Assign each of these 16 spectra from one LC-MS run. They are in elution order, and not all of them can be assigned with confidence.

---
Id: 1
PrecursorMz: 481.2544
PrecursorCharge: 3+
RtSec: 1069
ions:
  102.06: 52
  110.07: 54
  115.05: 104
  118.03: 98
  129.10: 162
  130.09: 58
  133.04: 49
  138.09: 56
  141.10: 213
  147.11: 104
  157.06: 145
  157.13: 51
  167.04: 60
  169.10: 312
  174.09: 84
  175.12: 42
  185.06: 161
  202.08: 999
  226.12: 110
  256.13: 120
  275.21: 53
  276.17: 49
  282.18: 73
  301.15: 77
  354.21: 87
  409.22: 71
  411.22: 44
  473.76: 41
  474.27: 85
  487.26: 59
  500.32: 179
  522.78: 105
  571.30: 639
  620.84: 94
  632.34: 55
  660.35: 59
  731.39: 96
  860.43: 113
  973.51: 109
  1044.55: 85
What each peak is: 129.10 -> y1-H2O, 147.11 -> y1, 474.27 -> y4, 409.22 -> b3, 130.09 -> y1-NH3, 632.34 -> y6, 110.07 -> immonium H, 102.06 -> immonium E
Candidate: TK[Acetyl]HAVTEASPMVK as its M+1 isotope
How sure: tentative, 60%
Alternative assignments: none

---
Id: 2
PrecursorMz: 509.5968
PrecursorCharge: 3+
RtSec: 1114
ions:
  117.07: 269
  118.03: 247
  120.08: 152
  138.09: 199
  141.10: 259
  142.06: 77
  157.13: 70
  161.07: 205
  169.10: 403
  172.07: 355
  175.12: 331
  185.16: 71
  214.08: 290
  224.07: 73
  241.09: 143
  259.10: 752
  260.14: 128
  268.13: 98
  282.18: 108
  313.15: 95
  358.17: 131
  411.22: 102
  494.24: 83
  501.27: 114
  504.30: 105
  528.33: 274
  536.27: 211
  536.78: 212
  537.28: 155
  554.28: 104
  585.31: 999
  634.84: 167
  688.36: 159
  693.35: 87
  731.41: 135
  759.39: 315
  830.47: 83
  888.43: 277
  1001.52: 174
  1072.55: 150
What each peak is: 585.31 -> y10^2, 259.10 -> b2, 169.10 -> internal PA, 175.12 -> y1, 759.39 -> y6, 888.43 -> y7, 528.33 -> y4, 117.07 -> a1, 141.10 -> internal PA-CO, 536.78 -> y9^2, 1001.52 -> y8, 634.84 -> y11^2, 688.36 -> y5, 1072.55 -> y9, 241.09 -> b2-H2O, 358.17 -> b3, 501.27 -> y8^2, 282.18 -> internal PAL, 411.22 -> internal PALE
Candidate: [Carbamidomethyl]-SNVPALEAC[Carbamidomethyl]PQKR
How sure: leaning, 70%
Alternative assignments: none

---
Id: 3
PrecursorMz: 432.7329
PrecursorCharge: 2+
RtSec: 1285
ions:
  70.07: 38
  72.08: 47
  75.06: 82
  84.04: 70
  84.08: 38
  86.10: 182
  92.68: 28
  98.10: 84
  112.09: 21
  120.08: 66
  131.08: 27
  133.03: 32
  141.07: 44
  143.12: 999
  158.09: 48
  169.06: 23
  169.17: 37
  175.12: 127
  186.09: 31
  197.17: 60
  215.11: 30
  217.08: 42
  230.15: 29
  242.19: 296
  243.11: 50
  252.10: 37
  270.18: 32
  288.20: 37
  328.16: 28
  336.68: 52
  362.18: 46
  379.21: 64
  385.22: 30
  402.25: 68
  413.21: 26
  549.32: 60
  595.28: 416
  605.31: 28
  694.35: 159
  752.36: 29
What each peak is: 143.12 -> a1, 595.28 -> y5, 242.19 -> a2, 86.10 -> immonium L/I, 694.35 -> y6, 175.12 -> y1, 84.04 -> immonium E-H2O, 120.08 -> immonium F, 379.21 -> y3, 158.09 -> y1-NH3, 72.08 -> immonium V, 362.18 -> y3-NH3, 217.08 -> internal SE, 270.18 -> b2, 215.11 -> y2-NH3, 112.09 -> immonium R-NH3
Candidate: [Carbamidomethyl]-IVSEFGR
How sure: fairly confident, 90%
Alternative assignments: none

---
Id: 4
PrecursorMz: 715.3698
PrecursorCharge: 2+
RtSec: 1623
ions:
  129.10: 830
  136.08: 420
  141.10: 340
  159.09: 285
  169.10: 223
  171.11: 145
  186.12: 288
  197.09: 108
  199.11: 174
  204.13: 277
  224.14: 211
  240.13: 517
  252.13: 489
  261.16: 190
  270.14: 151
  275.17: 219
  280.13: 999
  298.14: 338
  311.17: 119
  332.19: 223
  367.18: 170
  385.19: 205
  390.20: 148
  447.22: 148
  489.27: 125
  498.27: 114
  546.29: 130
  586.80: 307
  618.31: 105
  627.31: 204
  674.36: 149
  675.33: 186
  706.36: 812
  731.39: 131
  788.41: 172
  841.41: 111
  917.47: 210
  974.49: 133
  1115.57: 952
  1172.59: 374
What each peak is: 129.10 -> y1-H2O, 706.36 -> precursor-H2O^2, 240.13 -> b2-H2O, 1172.59 -> y10, 586.80 -> y10^2, 186.12 -> y2-H2O, 159.09 -> immonium W, 204.13 -> y2, 275.17 -> y3, 385.19 -> internal PTW, 675.33 -> y6, 788.41 -> y7, 367.18 -> internal PTW-H2O, 390.20 -> y4, 974.49 -> y8, 489.27 -> y5, 498.27 -> internal PTWL
Candidate: EKPTWLE[Carbamidomethyl]VDAGK
How sure: doubtful, 25%
Alternative assignments: EKPTWLEVD[Carbamidomethyl]AGK (doubtful, 25%); EKPTWLEVDAGK[Carbamidomethyl] (doubtful, 20%)
Same sequence; the site is what is uncertain.

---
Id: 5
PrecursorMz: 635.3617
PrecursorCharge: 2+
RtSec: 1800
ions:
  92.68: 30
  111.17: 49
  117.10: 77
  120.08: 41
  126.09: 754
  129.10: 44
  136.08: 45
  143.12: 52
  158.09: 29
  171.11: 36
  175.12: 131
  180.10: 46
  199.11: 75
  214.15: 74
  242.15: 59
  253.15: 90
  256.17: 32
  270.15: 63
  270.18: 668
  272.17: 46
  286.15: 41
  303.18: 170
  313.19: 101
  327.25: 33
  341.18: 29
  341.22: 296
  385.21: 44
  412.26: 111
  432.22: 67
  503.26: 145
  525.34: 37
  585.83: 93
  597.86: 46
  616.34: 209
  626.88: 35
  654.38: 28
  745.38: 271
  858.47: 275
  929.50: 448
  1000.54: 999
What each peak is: 1000.54 -> y9, 126.09 -> immonium K(ac)-NH3, 270.18 -> b2, 929.50 -> y8, 341.22 -> b3, 858.47 -> y7, 745.38 -> y6, 616.34 -> y5, 303.18 -> y2, 503.26 -> y4, 175.12 -> y1, 412.26 -> b4, 313.19 -> internal K[Acetyl]AA, 585.83 -> y10^2, 253.15 -> b2-NH3, 214.15 -> internal K[Acetyl]A-CO, 432.22 -> y3, 242.15 -> internal K[Acetyl]A, 143.12 -> immonium K(ac), 385.21 -> internal AALE, 286.15 -> y2-NH3, 525.34 -> b5, 256.17 -> internal AAL, 158.09 -> y1-NH3, 654.38 -> b6
Candidate: VK[Acetyl]AALELAEQR
How sure: fairly confident, 85%
Alternative assignments: none

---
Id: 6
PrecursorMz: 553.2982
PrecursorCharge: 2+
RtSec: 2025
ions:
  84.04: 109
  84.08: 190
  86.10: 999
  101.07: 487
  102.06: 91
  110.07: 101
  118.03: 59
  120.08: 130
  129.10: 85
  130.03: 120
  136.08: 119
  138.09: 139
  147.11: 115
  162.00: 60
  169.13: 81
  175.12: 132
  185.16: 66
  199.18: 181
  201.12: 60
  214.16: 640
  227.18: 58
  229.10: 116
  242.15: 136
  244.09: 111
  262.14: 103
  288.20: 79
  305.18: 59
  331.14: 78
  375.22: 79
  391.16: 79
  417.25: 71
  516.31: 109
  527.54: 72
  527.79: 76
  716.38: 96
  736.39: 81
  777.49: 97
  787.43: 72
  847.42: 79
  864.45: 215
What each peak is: 86.10 -> immonium L/I, 214.16 -> a2, 101.07 -> a1, 864.45 -> y7, 84.08 -> immonium K-NH3, 242.15 -> b2, 120.08 -> immonium F, 147.11 -> y1, 244.09 -> internal QD, 84.04 -> immonium Q-NH3, 262.14 -> y2, 129.10 -> y1-H2O, 736.39 -> y6, 847.42 -> y7-NH3, 391.16 -> internal QDF, 375.22 -> y3
Candidate: [Carbamidomethyl]-ALQDFVIDK
How sure: leaning, 65%
Alternative assignments: none

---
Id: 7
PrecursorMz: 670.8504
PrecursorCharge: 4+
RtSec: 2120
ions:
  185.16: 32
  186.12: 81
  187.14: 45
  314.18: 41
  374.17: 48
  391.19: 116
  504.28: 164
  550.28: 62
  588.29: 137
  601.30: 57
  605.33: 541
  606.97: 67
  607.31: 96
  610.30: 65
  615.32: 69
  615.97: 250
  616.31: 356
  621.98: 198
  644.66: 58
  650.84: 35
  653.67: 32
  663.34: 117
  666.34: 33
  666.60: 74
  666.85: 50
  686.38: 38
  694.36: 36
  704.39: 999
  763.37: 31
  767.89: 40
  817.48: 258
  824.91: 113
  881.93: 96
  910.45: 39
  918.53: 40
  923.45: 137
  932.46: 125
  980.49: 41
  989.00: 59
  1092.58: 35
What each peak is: 704.39 -> y6, 605.33 -> y5, 817.48 -> y7, 621.98 -> b17^3, 504.28 -> y4, 588.29 -> b16^3, 923.45 -> b17-H2O^2, 932.46 -> b17^2, 391.19 -> y3, 824.91 -> b15^2, 881.93 -> b16^2, 666.60 -> precursor-NH3^4, 550.28 -> b15^3, 989.00 -> b18^2, 666.85 -> precursor-NH3^4 13C, 374.17 -> y3-NH3, 314.18 -> b2, 980.49 -> b18-NH3^2, 767.89 -> b14^2, 918.53 -> y8, 686.38 -> y6-H2O, 694.36 -> b13^2, 650.84 -> b12^2, 1092.58 -> b10, 666.34 -> precursor-H2O^4
Candidate: K[Carbamidomethyl]QVSDGVAHIHASFNNTIVTITDR
How sure: tentative, 50%
Alternative assignments: [Carbamidomethyl]-KQVSDGVAHIHASFNNTIVTITDR (tentative, 40%)
Same sequence; the site is what is uncertain.

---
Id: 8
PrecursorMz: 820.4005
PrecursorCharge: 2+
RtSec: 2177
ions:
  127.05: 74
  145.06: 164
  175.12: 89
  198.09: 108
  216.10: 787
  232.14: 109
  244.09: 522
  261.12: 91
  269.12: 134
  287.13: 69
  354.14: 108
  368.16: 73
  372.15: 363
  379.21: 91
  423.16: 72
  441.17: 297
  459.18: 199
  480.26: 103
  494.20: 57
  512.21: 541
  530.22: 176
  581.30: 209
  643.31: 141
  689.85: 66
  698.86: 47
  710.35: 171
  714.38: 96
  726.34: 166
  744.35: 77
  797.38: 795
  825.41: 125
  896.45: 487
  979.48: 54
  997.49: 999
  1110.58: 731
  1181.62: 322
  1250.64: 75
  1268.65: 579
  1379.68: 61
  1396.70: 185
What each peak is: 997.49 -> y9, 797.38 -> y7, 216.10 -> a2, 1110.58 -> y10, 1268.65 -> y12, 512.21 -> b5-H2O, 244.09 -> b2, 896.45 -> y8, 372.15 -> b3, 1181.62 -> y11, 441.17 -> b4-H2O, 581.30 -> y5, 459.18 -> b4, 1396.70 -> y13, 530.22 -> b5, 710.35 -> y6, 726.34 -> b7-H2O, 145.06 -> a1, 643.31 -> b6, 269.12 -> internal AQS-H2O, 825.41 -> b8-H2O, 232.14 -> y2, 354.14 -> b3-H2O, 480.26 -> y4, 379.21 -> y3, 175.12 -> y1, 744.35 -> b7, 1250.64 -> y12-H2O, 287.13 -> internal AQS, 689.85 -> y13-H2O^2, 1379.68 -> y13-NH3, 979.48 -> y9-H2O, 698.86 -> y13^2
Candidate: [Carbamidomethyl]-DAQSALTVSETTFGR
How sure: leaning, 65%
Alternative assignments: D[Carbamidomethyl]AQSALTVSETTFGR (doubtful, 5%)
Same sequence; the site is what is uncertain.

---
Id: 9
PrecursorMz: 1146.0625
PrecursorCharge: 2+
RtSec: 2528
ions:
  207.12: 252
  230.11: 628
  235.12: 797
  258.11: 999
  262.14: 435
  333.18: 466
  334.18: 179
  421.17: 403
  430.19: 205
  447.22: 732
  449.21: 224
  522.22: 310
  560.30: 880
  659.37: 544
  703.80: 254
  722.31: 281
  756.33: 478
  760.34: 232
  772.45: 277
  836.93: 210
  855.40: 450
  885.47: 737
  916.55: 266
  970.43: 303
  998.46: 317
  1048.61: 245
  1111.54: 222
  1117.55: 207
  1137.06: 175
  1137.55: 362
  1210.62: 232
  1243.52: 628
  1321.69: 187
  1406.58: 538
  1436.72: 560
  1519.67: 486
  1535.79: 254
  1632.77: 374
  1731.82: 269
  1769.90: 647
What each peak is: 258.11 -> b2, 560.30 -> y5, 235.12 -> internal PH, 447.22 -> y4, 1769.90 -> y16, 230.11 -> a2, 1243.52 -> b11, 1436.72 -> y13, 659.37 -> y6, 1406.58 -> b12, 1519.67 -> b13, 756.33 -> b6, 333.18 -> y3, 855.40 -> b7, 262.14 -> y2, 421.17 -> b3, 1632.77 -> b14, 1137.55 -> precursor-NH3^2, 522.22 -> b4, 970.43 -> b8, 772.45 -> y7, 1731.82 -> b15, 703.80 -> b12^2, 1535.79 -> y14, 207.12 -> internal PH-CO, 1048.61 -> y9, 760.34 -> b13^2, 449.21 -> internal PHVD, 836.93 -> y15^2, 430.19 -> y4-NH3, 1321.69 -> y12, 334.18 -> internal PHV, 1137.06 -> precursor-H2O^2
Candidate: [Carbamidomethyl]-AEYTPHVDTGDYIIVLNADK
How sure: doubtful, 35%
Alternative assignments: AE[Carbamidomethyl]YTPHVDTGDYIIVLNADK (doubtful, 35%)
Same sequence; the site is what is uncertain.

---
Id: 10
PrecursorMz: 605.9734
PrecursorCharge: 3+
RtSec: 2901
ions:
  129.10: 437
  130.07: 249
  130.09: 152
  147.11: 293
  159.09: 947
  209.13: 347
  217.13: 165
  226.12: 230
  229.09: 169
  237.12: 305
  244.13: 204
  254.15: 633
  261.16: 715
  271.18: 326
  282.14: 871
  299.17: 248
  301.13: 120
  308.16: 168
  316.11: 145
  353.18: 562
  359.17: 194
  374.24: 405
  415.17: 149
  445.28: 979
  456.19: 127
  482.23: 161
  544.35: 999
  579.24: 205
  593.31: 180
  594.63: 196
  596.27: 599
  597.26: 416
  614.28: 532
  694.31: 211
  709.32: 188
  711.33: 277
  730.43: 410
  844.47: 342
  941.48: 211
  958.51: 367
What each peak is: 544.35 -> y5, 445.28 -> y4, 159.09 -> immonium W, 282.14 -> b2-NH3, 261.16 -> y2, 596.27 -> b5-H2O, 353.18 -> b3-NH3, 614.28 -> b5, 129.10 -> y1-H2O, 597.26 -> b5-NH3, 730.43 -> y6, 374.24 -> y3, 958.51 -> y8, 844.47 -> y7, 271.18 -> a2, 147.11 -> y1, 711.33 -> b6, 299.17 -> b2, 941.48 -> y8-NH3, 694.31 -> b6-NH3, 244.13 -> y2-NH3, 359.17 -> internal PFN, 593.31 -> y10-NH3^2, 229.09 -> internal NN, 482.23 -> b4-NH3, 130.09 -> y1-NH3, 415.17 -> internal NNW, 316.11 -> internal AED, 301.13 -> internal NW
Candidate: [Carbamidomethyl]-QLAEDPFNNWVALNK
How sure: doubtful, 35%
Alternative assignments: none

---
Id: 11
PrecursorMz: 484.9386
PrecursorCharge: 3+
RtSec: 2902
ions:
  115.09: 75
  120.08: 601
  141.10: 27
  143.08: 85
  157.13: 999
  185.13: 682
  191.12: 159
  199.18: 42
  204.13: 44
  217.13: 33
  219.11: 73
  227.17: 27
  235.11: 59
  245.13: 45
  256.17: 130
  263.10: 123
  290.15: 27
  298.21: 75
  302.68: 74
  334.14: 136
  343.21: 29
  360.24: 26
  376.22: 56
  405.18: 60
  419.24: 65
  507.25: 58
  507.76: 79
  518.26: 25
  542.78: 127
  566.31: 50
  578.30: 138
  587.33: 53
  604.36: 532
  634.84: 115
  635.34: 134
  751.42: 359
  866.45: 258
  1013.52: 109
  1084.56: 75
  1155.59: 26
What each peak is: no assignments
Candidate: no reliable match

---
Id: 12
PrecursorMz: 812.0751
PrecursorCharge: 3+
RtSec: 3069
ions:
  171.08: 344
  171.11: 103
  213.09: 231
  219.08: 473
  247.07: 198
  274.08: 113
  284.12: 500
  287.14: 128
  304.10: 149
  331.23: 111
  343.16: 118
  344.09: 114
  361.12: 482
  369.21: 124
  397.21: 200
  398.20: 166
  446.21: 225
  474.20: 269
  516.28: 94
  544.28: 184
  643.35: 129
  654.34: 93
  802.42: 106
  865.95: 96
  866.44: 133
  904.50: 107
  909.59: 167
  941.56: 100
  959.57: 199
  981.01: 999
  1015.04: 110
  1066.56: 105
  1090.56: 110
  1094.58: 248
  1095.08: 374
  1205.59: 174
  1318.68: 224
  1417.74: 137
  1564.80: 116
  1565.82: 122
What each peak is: 981.01 -> y17^2, 284.12 -> internal PDA, 361.12 -> b4, 219.08 -> a2, 1095.08 -> y20^2 13C, 474.20 -> b5, 1094.58 -> y20^2, 213.09 -> internal PD, 446.21 -> a5, 1318.68 -> y11, 397.21 -> internal LPDA, 247.07 -> b2, 544.28 -> internal PDALF, 1205.59 -> y10, 304.10 -> b3, 1417.74 -> y12, 643.35 -> internal PDALFV, 1565.82 -> y13 13C, 1564.80 -> y13, 331.23 -> y3, 1090.56 -> y9, 904.50 -> y7, 171.11 -> internal GL
Candidate: DMGGLPDALFVIDADH[Carbamidomethyl]EHIAIK
How sure: doubtful, 30%
Alternative assignments: DMGGLPDALFVIDADHEH[Carbamidomethyl]IAIK (doubtful, 30%); DMGGLPDALFVIDADHE[Carbamidomethyl]HIAIK (doubtful, 10%)
Same sequence; the site is what is uncertain.

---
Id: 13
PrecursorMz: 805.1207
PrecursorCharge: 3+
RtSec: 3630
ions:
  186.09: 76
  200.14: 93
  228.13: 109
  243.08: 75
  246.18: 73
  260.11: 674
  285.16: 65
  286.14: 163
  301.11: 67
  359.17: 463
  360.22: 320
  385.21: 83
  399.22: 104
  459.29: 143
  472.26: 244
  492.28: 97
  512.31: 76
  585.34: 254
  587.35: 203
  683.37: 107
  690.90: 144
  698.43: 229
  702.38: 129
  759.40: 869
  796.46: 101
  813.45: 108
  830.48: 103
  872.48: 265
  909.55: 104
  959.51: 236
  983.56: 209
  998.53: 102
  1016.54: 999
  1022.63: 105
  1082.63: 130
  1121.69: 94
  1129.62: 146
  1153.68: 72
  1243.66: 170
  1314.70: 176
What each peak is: 1016.54 -> y10, 759.40 -> y7, 360.22 -> y3, 872.48 -> y8, 959.51 -> y9, 587.35 -> y5, 1314.70 -> y13, 1243.66 -> y12, 286.14 -> internal DK[Acetyl], 1129.62 -> y11, 459.29 -> y4, 702.38 -> y6, 228.13 -> internal QV, 399.22 -> internal LDK[Acetyl], 998.53 -> y10-H2O, 200.14 -> internal QV-CO, 385.21 -> internal DK[Acetyl]V, 512.31 -> internal LLDK[Acetyl], 186.09 -> internal AN, 246.18 -> y2, 301.11 -> internal GDQ, 285.16 -> internal VAN
Candidate: M[Oxidation]QVILLDK[Acetyl]VANLGSLGDQVNVK as its M+1 isotope
How sure: fairly confident, 90%
Alternative assignments: none

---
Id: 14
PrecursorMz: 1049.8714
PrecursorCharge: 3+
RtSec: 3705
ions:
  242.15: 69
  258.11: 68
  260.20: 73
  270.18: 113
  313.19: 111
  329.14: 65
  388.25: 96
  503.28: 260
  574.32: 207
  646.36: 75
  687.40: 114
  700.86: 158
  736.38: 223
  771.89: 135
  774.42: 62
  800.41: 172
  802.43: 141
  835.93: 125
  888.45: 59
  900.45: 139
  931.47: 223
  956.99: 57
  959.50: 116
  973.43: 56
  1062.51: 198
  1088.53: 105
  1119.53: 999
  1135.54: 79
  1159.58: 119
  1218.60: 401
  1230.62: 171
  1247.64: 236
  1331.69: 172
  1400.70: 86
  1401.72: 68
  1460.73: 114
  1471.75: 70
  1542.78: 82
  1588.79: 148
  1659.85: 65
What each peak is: 503.28 -> y4, 736.38 -> b15^2, 931.47 -> y8, 574.32 -> y5, 800.41 -> b17^2, 1230.62 -> b13, 700.86 -> b14^2, 802.43 -> y7, 900.45 -> b19^2, 771.89 -> b16^2, 835.93 -> b18^2, 1159.58 -> b12, 959.50 -> b10, 687.40 -> y6, 270.18 -> b3, 313.19 -> internal AAK[Acetyl], 1088.53 -> b11, 388.25 -> y3, 1400.70 -> b14, 1542.78 -> b16, 1135.54 -> y10, 646.36 -> b6, 260.20 -> y2, 1471.75 -> b15, 242.15 -> internal AK[Acetyl], 258.11 -> internal GAE, 329.14 -> internal AGAE, 774.42 -> b8, 888.45 -> b9, 956.99 -> b20^2
Candidate: VAVFTQGANAEAAK[Acetyl]AAGAELVGM[Oxidation]EDLADQIK as its M+1 isotope
How sure: fairly confident, 90%
Alternative assignments: none

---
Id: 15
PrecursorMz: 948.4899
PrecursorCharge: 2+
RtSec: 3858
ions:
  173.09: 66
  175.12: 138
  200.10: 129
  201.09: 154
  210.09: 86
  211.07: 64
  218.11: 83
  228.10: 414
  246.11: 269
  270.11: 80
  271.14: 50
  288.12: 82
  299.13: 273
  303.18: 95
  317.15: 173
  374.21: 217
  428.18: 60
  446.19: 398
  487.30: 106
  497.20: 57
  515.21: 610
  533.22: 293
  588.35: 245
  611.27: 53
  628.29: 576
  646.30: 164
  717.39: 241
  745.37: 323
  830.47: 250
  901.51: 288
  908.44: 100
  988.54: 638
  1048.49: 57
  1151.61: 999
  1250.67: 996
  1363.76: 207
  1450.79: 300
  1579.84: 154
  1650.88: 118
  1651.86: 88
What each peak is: 1151.61 -> y10, 1250.67 -> y11, 988.54 -> y9, 515.21 -> b5-H2O, 628.29 -> b6-H2O, 228.10 -> b2-H2O, 446.19 -> b4, 745.37 -> b7, 1450.79 -> y13, 533.22 -> b5, 901.51 -> y8, 299.13 -> b3-H2O, 246.11 -> b2, 830.47 -> y7, 588.35 -> y5, 717.39 -> y6, 374.21 -> y3, 1363.76 -> y12, 317.15 -> b3, 646.30 -> b6, 1579.84 -> y14, 201.09 -> internal AE, 175.12 -> y1, 200.10 -> internal AQ, 1650.88 -> y15, 487.30 -> y4, 908.44 -> b8, 303.18 -> y2, 218.11 -> a2, 288.12 -> internal AES, 270.11 -> internal AES-H2O, 173.09 -> internal TA, 428.18 -> b4-H2O, 1048.49 -> b10-H2O
Candidate: [Carbamidomethyl]-STAESIVYSALETLAQR
How sure: leaning, 75%
Alternative assignments: none

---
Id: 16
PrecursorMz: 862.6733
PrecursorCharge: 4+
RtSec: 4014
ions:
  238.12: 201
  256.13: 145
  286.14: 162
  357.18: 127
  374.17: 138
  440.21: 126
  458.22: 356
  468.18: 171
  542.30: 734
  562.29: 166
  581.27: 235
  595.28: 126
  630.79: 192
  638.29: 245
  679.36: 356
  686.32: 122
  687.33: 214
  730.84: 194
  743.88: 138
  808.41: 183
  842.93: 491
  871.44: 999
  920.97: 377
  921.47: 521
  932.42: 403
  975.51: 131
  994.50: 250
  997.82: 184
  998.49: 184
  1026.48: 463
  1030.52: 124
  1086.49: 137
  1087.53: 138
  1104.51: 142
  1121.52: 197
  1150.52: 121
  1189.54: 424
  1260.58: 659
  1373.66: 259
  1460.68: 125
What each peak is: no assignments
Candidate: no peptide assigned

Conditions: Recorded for this sample: method: data-dependent acquisition. Protein digestion was performed with trypsin. Fragmentation technique: HCD.